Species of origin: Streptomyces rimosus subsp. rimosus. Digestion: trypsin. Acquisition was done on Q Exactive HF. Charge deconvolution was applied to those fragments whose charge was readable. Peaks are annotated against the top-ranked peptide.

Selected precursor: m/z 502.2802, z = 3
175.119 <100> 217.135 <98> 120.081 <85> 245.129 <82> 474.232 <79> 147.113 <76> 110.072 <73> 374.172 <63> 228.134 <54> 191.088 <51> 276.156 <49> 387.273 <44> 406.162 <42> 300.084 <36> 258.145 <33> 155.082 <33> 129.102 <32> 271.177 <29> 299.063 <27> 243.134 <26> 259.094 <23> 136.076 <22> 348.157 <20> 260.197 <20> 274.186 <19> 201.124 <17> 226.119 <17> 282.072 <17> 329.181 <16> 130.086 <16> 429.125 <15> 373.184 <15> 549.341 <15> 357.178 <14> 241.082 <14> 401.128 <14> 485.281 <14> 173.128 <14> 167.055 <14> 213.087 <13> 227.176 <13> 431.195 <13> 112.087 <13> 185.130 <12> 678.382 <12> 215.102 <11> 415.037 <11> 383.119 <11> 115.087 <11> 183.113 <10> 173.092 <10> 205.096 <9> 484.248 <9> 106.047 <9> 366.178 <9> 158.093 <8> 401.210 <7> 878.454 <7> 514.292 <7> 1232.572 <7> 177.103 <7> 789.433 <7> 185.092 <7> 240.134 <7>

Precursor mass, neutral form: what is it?
Subtract 1.00728 from the m/z and multiply the result by 3: 1503.819 Da.

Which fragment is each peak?
147.113 -> y1 +K, 260.197 -> y2 +L, 549.341 -> y5 +AAF, 678.382 -> y6 +E, 243.134 -> b2 +IE, 514.292 -> b5 +TVA, 129.102 -> y1-H2O, 130.086 -> y1-NH3, 120.081 -> F immonium

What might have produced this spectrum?
IETVALAEEAAFLK
Probability: 0.99

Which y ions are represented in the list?
y1, y2, y5 and y6.

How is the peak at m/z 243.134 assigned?
m/z 243.134 corresponds to b2, i.e. the first 2 residues (IE), charge 1+.

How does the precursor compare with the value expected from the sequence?
The error is +0.2 ppm relative to the theoretical m/z of 502.2801.

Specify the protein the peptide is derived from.
Alanine--tRNA ligase (alaS2, A0ABY3ZA84), residues 353 to 366.